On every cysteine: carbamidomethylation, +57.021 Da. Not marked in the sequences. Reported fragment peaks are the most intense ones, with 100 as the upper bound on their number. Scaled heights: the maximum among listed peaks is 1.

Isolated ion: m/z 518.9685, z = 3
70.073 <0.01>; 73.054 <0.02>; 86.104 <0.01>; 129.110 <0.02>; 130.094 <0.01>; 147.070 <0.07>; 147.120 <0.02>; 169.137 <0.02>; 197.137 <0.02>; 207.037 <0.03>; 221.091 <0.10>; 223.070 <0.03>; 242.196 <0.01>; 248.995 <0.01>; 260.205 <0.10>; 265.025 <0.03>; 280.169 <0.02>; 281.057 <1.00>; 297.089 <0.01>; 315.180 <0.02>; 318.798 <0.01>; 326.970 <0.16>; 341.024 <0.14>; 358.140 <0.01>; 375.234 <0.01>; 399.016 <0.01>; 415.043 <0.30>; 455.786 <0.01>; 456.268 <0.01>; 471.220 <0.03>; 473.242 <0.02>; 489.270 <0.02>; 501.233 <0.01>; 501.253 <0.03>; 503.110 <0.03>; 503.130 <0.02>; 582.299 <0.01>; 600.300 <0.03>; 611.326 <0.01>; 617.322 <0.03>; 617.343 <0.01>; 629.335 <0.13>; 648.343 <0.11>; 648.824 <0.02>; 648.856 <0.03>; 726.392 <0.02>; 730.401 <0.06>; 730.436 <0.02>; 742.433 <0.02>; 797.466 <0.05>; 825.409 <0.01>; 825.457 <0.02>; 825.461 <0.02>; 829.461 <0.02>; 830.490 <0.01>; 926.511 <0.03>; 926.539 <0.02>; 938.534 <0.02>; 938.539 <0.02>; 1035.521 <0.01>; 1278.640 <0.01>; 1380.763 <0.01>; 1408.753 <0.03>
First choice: TGRGEKPVIQNDLK
Probability correct: 0.99
Chemical formula: C66H115N21O22 | Error: +20.0 ppm | Matched intensity: 26% | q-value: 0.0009 | Precursor neutral mass: 1553.884 Da
Ion assignments:
- b6, 629.335
- b12++, 648.343
- y2, 260.205
- y6, 730.401
- a8, 797.466
- b13, 1408.753
- y5-NH3, 600.300
- y5, 617.322
- int(IQND), 471.220
- y4, 489.270
- b8, 825.457
- immonium R, 129.110
- y8, 926.539
- a5, 473.242
- b7, 726.392
- b9, 938.539
- y7, 829.461
- b3, 315.180
- b6-H2O, 611.326
- b12-NH3, 1278.640
- int(QND), 358.140
- a13, 1380.763
- b11-NH3++, 582.299
- b5, 501.233
- y3, 375.234

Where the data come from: Source organism: Amphibalanus amphitrite. Gummy glue peeled from barnacle baseplates; pressure-cycling extraction with various solvents, reduction/alkylation, pressure-assisted LysC then trypsin digestion, SPE desalting; C18 reversed-phase nanoLC-MS/MS on TripleTOF 5600+ with 140 min gradient. Experimental condition: material: adhesive (gummy glue). The proteins had been digested by trypsin. These spectra were measured on TripleTOF 5600.